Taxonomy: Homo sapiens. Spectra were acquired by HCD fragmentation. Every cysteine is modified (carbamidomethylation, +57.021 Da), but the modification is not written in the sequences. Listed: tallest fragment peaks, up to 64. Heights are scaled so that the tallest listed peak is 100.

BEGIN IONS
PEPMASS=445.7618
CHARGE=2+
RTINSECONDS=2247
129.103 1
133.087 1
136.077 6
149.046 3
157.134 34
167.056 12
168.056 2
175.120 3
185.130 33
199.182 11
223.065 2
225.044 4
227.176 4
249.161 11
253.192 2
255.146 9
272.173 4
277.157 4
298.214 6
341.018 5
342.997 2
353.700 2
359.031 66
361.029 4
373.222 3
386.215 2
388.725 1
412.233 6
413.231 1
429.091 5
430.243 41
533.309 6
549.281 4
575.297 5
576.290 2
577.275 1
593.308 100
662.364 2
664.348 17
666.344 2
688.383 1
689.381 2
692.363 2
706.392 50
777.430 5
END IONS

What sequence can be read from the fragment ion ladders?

The precursor appears at m/z 445.7618 with charge 2+; its neutral mass is 889.509 Da.

y ladder (C-terminus first), start = water + proton (19.018):
y1 175.120: +156.102 = R
y2 272.173: +97.053 = P
y3 373.222: +101.049 = T
y4 430.243: +57.021 = G
y5 593.308: +163.065 = Y
y6 706.392: +113.084 = L/I
From the final y ion to the whole peptide (MH+): 184.12 = a gap that could be A + L/I

Series: b; read from: N-terminus; start: a proton (1.007):
b2 185.130: +184.123 = a gap that could be A + L/I
b3 298.214: +113.084 = L/I

Putting the steps together: <184.123>LYGTPR. This is not a full sequence. L stands for leucine or isoleucine, which have the same mass.

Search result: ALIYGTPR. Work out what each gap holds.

184.123 = AL (calculated 184.121)
Total: 889.502 Da calculated, 889.509 Da from the precursor.

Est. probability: 0.99
Peaks accounted for:
136.077 → Imm-Y
157.134 → a2
175.120 → y1
185.130 → b2
199.182 → int(LI-CO)
227.176 → int(LI)
249.161 → int(IY-CO)
255.146 → y2-NH3
272.173 → y2
277.157 → int(IY)
298.214 → b3
353.700 → y6++
373.222 → y3
412.233 → y4-H2O
430.243 → y4
575.297 → y5-H2O
593.308 → y5
688.383 → y6-H2O
706.392 → y6